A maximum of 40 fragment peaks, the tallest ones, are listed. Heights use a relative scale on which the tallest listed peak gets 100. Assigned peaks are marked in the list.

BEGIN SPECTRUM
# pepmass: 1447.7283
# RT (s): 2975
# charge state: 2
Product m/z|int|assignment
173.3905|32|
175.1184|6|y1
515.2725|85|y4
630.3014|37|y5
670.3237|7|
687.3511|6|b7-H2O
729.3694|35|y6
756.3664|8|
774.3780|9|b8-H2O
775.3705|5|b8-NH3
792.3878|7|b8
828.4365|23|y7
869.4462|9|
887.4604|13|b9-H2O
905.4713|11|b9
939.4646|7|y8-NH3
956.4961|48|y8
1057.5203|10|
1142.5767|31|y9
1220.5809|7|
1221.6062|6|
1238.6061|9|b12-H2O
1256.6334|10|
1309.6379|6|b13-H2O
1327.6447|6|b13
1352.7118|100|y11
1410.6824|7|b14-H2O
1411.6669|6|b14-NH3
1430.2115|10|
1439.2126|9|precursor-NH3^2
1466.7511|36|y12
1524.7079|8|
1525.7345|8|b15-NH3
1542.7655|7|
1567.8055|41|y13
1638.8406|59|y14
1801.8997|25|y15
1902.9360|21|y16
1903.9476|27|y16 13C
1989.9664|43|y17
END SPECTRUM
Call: FLNAASTSLSTYATNPLWQVVDGPWR (99%)
Monoisotopic mass: 2893.4399 Da | Matched intensity: 87% | Cleavages seen: 15 of 25 | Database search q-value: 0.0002 | Neutral mass: 2893.442 Da

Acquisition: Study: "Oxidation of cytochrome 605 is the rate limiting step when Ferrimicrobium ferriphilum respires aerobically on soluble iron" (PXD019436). Taxonomy: Ferrimicrobium acidiphilum DSM 19497. Experimental condition: run type: fraction series; strain: DSM 19497; material: cells; fraction: basic reverse phase fraction 07. The sample was digested using trypsin. Recorded with HCD fragmentation (instrument: Orbitrap Fusion).